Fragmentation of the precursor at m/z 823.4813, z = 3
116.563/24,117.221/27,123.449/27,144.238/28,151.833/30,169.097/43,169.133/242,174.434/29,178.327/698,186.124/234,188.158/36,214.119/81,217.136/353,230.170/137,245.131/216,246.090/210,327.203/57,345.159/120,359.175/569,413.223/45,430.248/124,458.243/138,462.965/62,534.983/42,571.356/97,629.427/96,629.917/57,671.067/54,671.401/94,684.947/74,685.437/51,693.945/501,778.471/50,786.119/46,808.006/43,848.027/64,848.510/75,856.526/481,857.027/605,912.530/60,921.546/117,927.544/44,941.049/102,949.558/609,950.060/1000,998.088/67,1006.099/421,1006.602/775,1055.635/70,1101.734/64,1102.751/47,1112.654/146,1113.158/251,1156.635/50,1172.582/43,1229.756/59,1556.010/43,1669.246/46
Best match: IMNVIGEPIDERGPIK(tmt)TK(tmt)
Certainty: 99%
Mods: a TMT 6/10/11-plex tag on K16 and a TMT 6/10/11-plex tag on K18
Formula: C104[13C]8H192N26[15N]2O31S
Precursor mass error: -0.7 ppm
Intensity explained: 75%
Bond coverage: 9 of 17
From protein: ATP synthase F(1) complex subunit beta, mitochondrial (ATP5F1B, P06576)
Order not fixed by the main ion series: I1-M2, G6-E7, I9-D10, G13-K18
Peak annotations: 186.124 [internal NV-CO], 214.119 [internal NV], 217.136 [a2], 230.170 [cleaved tag], 245.131 [b2], 246.090 [internal MN], 327.203 [internal NVI], 345.159 [internal MNV], 359.175 [b3], 430.248 [a4], 458.243 [b4], 629.427 [y7++], 685.437 [y8-NH3++], 693.945 [y8++], 808.006 [y10++], 856.526 [y11++], 857.027 [y11++ isotope], 912.530 [y12-NH3++], 941.049 [y13-NH3++], 949.558 [y13++], 950.060 [y13++ isotope], 1006.099 [y14++], 1006.602 [y14++ isotope], 1055.635 [y15++], 1101.734 [y6], 1112.654 [y16++], 1113.158 [y16++ isotope]

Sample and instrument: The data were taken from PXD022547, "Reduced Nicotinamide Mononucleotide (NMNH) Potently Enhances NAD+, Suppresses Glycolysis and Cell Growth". Source species: Homo sapiens. Experimental condition: material: cultured cells. Cleavage enzyme: trypsin. Setup: Orbitrap Fusion Lumos, HCD.